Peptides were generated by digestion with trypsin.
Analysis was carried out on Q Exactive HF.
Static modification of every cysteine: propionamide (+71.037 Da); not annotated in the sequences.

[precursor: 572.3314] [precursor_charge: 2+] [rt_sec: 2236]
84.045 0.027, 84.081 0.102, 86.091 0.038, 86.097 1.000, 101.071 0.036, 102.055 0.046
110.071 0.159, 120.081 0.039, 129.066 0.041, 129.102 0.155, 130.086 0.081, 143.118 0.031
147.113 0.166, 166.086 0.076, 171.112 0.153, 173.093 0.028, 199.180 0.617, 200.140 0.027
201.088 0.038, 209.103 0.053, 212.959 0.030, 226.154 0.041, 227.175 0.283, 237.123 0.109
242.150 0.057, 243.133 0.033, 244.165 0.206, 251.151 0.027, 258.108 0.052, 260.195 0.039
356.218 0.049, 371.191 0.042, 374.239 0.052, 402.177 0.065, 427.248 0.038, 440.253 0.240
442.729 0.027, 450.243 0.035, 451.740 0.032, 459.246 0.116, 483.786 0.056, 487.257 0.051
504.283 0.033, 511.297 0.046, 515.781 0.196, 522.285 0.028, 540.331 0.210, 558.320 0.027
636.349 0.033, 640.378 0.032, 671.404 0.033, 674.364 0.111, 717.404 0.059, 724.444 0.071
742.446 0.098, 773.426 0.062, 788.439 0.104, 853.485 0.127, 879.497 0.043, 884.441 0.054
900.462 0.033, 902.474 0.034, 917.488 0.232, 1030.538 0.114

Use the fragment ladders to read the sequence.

The neutral mass calculated from the precursor m/z 572.3314 and charge 2+ is 1142.648 Da.

y series | from C-terminus | start H2O + H+ (19.018):
y1 147.113: +128.095 = K
y2 260.195: +113.082 = L/I
y4 504.283: +244.088 = a gap that fits D + E, or M(+15.99) + P (order open)
y6 717.404: +213.121 = a gap that fits G + R, or N + V (order open)
y7 788.439: +71.035 = A
y8 917.488: +129.049 = E
Intact peptide (MH+) less the final y ion: 226.17 = perhaps L/I + L/I

The b ladder begins at 1.007 (a proton) and is read from the N-terminus:
b2 227.175: +226.168 = perhaps L/I + L/I
b3 356.218: +129.043 = E
b4 427.248: +71.030 = A
b6 640.378: +213.130 = a gap that fits G + R, or N + V (order open)

Partial sequence: (226.168 Da)EA(213.130 Da)(244.088 Da)LK. L stands for leucine or isoleucine, which have the same mass.

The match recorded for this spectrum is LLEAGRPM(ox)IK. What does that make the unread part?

- LL: calculated 226.168, observed 226.168
- GR: calculated 213.123, observed 213.130
- PM(ox): calculated 244.088, observed 244.088
Whole peptide: calculated 1142.648 Da, measured 1142.648.

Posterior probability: 99%
Peak annotations:
ion	m/z
y1	147.113
y2	260.195
y4	504.283
y6	717.404
y7	788.439
y8	917.488
y8++	459.246
y9++	515.781
b2	227.175
b3	356.218
b4	427.248
b6	640.378
b8++	442.729
y1-H2O	129.102
y1-NH3	130.086
y4-NH3	487.257
y7-CH4SO	724.444
y8-CH4SO	853.485
y8-NH3	900.462
y8-H2O++	450.243
y9-CH4SO++	483.786
a2	199.180
precursor-CH4SO++	540.331
internal-AG-CO	101.071
internal-AG	129.066
internal-EA-CO	173.093
internal-EA	201.088
internal-LE	243.133
internal-EAG	258.108
immonium E-H2O	84.045
immonium K-NH3	84.081
immonium L/I	86.097
immonium E	102.055
Probable second peptide in the scan: IGAEVYHNLK, charge 2, m/z 572.31; its peaks: b2 171.112, b3 242.150, b4 371.191, y3 374.239, y4 511.297, y5 674.364, y6 773.426, y7 902.474